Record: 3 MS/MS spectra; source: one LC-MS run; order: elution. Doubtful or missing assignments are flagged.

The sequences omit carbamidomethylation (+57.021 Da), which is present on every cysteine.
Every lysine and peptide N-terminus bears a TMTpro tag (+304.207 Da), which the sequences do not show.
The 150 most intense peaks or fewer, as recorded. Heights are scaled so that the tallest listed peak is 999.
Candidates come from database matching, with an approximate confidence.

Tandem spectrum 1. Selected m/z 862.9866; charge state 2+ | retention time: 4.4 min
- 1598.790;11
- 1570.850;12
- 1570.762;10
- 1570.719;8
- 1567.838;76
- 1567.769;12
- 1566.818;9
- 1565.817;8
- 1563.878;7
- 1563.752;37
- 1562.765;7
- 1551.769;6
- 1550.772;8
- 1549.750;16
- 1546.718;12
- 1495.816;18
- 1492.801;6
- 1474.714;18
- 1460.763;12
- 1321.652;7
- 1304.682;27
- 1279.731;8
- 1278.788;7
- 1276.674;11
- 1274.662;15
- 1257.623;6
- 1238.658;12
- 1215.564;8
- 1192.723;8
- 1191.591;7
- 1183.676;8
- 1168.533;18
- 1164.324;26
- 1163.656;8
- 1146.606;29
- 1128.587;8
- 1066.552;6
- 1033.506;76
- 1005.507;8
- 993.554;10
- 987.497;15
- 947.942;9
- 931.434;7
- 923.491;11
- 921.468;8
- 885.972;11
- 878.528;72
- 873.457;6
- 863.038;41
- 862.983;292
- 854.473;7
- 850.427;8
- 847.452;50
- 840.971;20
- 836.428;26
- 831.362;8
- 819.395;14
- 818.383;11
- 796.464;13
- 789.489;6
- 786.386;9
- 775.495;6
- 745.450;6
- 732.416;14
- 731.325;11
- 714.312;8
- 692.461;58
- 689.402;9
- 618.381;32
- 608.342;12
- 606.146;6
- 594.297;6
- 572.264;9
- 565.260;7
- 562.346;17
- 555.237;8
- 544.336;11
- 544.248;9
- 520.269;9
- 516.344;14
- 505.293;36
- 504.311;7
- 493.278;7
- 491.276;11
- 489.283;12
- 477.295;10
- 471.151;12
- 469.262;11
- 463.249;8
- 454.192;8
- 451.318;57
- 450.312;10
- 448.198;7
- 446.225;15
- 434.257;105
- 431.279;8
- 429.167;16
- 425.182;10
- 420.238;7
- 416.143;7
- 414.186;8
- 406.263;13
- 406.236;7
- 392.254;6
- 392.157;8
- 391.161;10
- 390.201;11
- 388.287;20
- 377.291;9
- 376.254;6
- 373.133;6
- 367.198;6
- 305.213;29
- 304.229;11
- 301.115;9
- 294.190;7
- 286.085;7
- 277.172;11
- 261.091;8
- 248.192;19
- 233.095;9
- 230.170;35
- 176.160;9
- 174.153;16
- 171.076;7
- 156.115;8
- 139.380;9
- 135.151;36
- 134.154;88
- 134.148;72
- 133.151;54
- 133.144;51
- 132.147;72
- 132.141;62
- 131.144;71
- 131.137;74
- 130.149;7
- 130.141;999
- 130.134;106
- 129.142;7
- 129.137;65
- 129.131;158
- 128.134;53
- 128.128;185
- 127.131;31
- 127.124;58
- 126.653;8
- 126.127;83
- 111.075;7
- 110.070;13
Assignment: EALNDGELQK
Chance of being right: 0.99
Not ruled out: none
Modified residues: only the fixed ones
Elemental formula: C62[13C]14H127N15[15N]4O25
Precursor error: -0.9 ppm
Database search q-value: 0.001
Termini: one end was not made by the enzyme
Order not shown by the fragments: G6-E7
Interpreted peaks:
- 126.127: tag reporter
- 127.124: tag reporter
- 127.131: tag reporter
- 128.128: tag reporter
- 128.134: tag reporter
- 129.131: tag reporter
- 129.137: tag reporter
- 129.142: tag reporter
- 130.134: tag reporter
- 130.141: tag reporter
- 130.149: tag reporter
- 131.137: tag reporter
- 131.144: tag reporter
- 132.141: tag reporter
- 132.147: tag reporter
- 133.144: tag reporter
- 133.151: tag reporter
- 134.148: tag reporter
- 134.154: tag reporter
- 135.151: tag reporter
- 305.213: whole tag
- 406.263: a1
- 416.143: internal-NDGE
- 434.257: b1
- 451.318: y1
- 477.295: a2
- 505.293: b2
- 562.346: y2-17
- 618.381: b3
- 692.461: y3
- 732.416: b4
- 847.452: b5
- 854.473: parent-17^2
- 862.983: parent^2
- 878.528: y5
- 993.554: y6
- 1033.506: b7
- 1128.587: b8-18
- 1146.606: b8
- 1257.623: b9-17
- 1274.662: b9

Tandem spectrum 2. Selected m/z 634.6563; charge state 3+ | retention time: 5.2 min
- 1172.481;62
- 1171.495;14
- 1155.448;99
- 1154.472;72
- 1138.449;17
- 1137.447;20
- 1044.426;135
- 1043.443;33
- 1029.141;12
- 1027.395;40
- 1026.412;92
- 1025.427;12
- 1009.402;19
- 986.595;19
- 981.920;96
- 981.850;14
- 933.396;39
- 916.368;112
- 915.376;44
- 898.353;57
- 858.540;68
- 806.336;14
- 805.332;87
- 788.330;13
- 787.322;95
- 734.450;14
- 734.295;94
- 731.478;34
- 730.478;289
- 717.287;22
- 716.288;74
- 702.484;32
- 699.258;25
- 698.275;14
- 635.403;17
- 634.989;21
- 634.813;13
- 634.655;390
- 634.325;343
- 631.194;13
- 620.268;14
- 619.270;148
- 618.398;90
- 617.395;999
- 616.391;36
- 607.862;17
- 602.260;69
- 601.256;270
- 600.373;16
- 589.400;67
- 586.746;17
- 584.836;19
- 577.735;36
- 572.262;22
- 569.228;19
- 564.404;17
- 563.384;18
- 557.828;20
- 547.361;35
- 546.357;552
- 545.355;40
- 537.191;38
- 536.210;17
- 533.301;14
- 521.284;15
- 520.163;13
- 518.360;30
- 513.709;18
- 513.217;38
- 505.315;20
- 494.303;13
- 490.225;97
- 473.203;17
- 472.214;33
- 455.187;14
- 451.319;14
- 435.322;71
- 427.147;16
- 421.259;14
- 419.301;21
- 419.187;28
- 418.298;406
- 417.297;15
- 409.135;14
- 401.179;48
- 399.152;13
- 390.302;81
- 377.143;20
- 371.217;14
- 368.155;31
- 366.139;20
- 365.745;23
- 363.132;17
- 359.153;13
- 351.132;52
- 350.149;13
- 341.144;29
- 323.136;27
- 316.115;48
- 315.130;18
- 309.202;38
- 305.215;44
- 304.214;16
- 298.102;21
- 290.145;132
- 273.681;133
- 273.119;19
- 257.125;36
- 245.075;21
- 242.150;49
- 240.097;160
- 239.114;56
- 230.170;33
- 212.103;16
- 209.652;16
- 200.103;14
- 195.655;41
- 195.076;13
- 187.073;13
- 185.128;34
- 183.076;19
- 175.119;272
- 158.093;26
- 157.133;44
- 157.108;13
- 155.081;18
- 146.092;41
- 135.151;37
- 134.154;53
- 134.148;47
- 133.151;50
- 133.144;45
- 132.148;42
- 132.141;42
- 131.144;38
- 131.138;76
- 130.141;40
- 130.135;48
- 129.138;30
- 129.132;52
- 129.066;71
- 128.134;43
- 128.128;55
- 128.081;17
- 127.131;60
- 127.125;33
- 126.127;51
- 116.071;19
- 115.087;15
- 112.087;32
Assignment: IQALQQQ[Ammonia-loss]ADEAEDR
Chance of being right: 0.60
Not ruled out: IQALQQ[Ammonia-loss]QADEAEDR 0.10
Interpreted peaks under the best match:
- 112.087: imm(R-17)
- 126.127: tag reporter
- 127.125: tag reporter
- 127.131: tag reporter
- 128.128: tag reporter
- 128.134: tag reporter
- 129.132: tag reporter
- 129.138: tag reporter
- 130.135: tag reporter
- 130.141: tag reporter
- 131.138: tag reporter
- 131.144: tag reporter
- 132.141: tag reporter
- 132.148: tag reporter
- 133.144: tag reporter
- 133.151: tag reporter
- 134.148: tag reporter
- 134.154: tag reporter
- 135.151: tag reporter
- 155.081: internal-Q[Ammonia-loss]A-28
- 157.108: y1-18
- 157.133: internal-AL-28
- 158.093: y1-17
- 175.119: y1
- 183.076: internal-Q[Ammonia-loss]A
- 185.128: internal-AL
- 187.073: internal-AD
- 200.103: internal-QA
- 212.103: internal-QQ[Ammonia-loss]-28
- 240.097: internal-QQ[Ammonia-loss]
- 242.150: internal-LQ
- 245.075: internal-DE
- 257.125: internal-QQ
- 273.119: y2-17
- 290.145: y2
- 298.102: internal-Q[Ammonia-loss]AD
- 305.215: whole tag
- 316.115: internal-ADE
- 368.155: internal-QQQ[Ammonia-loss]
- 390.302: a1
- 401.179: y3-18
- 418.298: b1
- 419.187: y3
- 419.301: b1 isotope
- 427.147: internal-Q[Ammonia-loss]ADE
- 472.214: y4-18
- 473.203: y4-17
- 490.225: y4
- 513.709: y9-18^2
- 518.360: a2
- 546.357: b2
- 547.361: b2 isotope
- 577.735: y10-18^2
- 586.746: y10^2
- 589.400: a3
- 600.373: b3-17
- 601.256: y5-18
- 602.260: y5-18 isotope
- 617.395: b3
- 618.398: b3 isotope
- 619.270: y5
- 620.268: y5 isotope
- 634.655: parent^3
- 634.989: parent^3 isotope
- 702.484: a4
- 716.288: y6-18
- 717.287: y6-18 isotope
- 730.478: b4
- 731.478: b4 isotope
- 734.295: y6
- 787.322: y7-18
- 788.330: y7-18 isotope
- 805.332: y7
- 806.336: y7 isotope
- 858.540: b5
- 898.353: y8-18
- 916.368: y8
- 986.595: b6
- 1026.412: y9-18
- 1027.395: y9-17
- 1044.426: y9
- 1154.472: y10-18
- 1155.448: y10-17
- 1172.481: y10

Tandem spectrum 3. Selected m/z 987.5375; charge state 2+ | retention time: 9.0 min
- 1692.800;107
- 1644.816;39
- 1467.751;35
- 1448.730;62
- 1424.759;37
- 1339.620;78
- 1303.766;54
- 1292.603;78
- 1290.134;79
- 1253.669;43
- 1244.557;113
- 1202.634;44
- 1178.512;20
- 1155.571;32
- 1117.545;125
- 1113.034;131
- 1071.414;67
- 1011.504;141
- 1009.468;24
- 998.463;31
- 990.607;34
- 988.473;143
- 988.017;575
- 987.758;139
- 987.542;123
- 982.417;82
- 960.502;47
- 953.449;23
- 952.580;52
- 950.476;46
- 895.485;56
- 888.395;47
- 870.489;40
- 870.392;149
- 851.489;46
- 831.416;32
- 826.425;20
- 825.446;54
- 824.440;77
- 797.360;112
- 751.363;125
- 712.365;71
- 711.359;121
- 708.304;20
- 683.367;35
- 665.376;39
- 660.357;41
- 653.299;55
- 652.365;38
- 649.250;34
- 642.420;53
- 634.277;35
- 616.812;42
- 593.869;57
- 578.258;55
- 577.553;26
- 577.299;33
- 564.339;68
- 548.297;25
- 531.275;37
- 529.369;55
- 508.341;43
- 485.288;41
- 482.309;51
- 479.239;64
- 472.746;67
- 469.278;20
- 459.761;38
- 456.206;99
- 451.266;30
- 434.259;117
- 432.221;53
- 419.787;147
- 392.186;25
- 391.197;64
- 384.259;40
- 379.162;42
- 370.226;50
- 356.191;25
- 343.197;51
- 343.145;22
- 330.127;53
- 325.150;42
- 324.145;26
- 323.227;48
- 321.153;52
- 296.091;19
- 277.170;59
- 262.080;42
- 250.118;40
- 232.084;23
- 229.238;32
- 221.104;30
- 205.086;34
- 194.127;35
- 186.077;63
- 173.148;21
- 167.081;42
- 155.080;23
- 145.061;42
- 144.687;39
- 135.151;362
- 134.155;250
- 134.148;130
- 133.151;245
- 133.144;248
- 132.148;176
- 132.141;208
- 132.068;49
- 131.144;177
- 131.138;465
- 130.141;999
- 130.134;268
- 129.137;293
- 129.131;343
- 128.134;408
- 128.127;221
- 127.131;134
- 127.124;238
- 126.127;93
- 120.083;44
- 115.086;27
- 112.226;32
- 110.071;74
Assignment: ENYIADIEVDGK
Chance of being right: 0.55
Not ruled out: none
Interpreted peaks:
- 126.127: tag reporter
- 127.124: tag reporter
- 127.131: tag reporter
- 128.127: tag reporter
- 128.134: tag reporter
- 129.131: tag reporter
- 129.137: tag reporter
- 130.134: tag reporter
- 130.141: tag reporter
- 131.138: tag reporter
- 131.144: tag reporter
- 132.141: tag reporter
- 132.148: tag reporter
- 133.144: tag reporter
- 133.151: tag reporter
- 134.148: tag reporter
- 134.155: tag reporter
- 135.151: tag reporter
- 434.259: b1
- 508.341: y2
- 531.275: b2-17
- 548.297: b2
- 683.367: a3
- 711.359: b3
- 712.365: b3 isotope
- 824.440: b4
- 825.446: b4 isotope
- 851.489: y5
- 895.485: b5
- 987.542: parent^2
- 1448.730: b10-18

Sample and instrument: organism=Homo sapiens. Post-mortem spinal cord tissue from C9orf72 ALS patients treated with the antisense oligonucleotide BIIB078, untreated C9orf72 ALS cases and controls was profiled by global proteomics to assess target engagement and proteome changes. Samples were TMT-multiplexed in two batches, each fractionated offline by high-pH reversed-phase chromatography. Experimental condition: run type: fraction series; material: spinal cord tissue; extract: high-pH reversed-phase peptide fraction; fraction: 54. The digest was prepared with trypsin. Note that the data were acquired on Orbitrap Astral with HCD fragmentation.